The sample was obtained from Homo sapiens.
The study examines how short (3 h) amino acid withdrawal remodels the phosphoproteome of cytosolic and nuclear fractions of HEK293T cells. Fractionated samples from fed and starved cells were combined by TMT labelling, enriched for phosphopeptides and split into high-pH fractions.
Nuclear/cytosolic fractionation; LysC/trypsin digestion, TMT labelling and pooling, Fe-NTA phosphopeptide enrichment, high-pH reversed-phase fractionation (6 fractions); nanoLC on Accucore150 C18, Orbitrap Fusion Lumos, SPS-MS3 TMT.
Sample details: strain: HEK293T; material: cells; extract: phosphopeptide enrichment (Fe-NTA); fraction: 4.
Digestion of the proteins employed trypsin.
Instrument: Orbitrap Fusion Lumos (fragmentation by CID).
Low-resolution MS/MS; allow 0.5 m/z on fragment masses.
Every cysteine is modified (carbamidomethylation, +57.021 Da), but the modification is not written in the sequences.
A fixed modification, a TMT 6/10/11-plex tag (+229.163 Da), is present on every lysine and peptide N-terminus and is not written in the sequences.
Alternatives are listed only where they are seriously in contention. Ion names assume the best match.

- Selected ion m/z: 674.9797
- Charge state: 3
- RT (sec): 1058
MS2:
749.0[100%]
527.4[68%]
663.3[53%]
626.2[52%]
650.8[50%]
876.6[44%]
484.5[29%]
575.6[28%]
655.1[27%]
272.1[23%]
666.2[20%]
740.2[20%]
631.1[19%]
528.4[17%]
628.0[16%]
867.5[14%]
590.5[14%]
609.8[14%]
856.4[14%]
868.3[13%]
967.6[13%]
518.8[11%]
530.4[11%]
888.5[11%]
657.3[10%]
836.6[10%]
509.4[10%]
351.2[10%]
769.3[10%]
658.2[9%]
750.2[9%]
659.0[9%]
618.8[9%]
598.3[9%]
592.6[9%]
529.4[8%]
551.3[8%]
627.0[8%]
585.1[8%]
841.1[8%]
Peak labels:
  272.1 y2+
  527.4 y5+
  655.1 y6+
  769.3 y7+
  856.4 y8+
  628.0 b9++
  749.0 b11++
  876.6 b14++
  585.1 y11-H2O++
  618.8 b9-H2O++
  867.5 b14-H2O++
  528.4 y5+ isotope
Best candidate: NS[Phospho]PNNMSLSNQPGTPR
Reliability: 0.75
Also possible: NSPNNMS[Phospho]LSNQPGTPR - 0.15
The fragments leave the site open.
Protein: Single-stranded DNA-binding protein 2 (SSBP2, P81877)
Organism: Homo sapiens